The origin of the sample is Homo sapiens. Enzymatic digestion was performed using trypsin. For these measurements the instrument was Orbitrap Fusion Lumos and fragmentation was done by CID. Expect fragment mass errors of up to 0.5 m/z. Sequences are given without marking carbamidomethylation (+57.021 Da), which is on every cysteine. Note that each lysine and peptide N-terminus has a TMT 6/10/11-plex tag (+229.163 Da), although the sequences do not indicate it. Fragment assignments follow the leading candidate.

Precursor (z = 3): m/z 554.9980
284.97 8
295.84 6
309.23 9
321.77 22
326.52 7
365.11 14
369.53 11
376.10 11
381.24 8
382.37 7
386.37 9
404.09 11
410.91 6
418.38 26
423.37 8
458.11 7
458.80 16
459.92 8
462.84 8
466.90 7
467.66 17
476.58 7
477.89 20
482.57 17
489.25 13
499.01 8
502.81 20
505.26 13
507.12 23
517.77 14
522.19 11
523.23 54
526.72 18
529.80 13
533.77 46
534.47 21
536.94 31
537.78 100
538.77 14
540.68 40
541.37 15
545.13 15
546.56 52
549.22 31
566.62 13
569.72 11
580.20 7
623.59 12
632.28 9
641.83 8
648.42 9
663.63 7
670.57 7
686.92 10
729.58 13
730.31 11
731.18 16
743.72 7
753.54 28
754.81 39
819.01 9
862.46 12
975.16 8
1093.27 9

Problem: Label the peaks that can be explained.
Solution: y1 +K = 376.10; y2 +E = 505.26; y3^2+ +H = 321.77; y4 +S = 729.58; y7^2+ +LAV = 507.12; b1 +R = 386.37; b3^2+ +QH = 326.52; b5^2+ +LA = 418.38; b6^2+ +V = 467.66; b8^2+ +SH = 580.20; b6-18^2+ = 458.80; precursor-18^3+ = 549.22

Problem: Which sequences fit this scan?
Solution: RQHLAVSHEK 98%

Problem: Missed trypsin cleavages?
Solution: It contains 1, located after R1.

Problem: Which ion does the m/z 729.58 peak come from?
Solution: Identity of m/z 729.58: y4 - the last 4 residues (SHEK), charge 1+.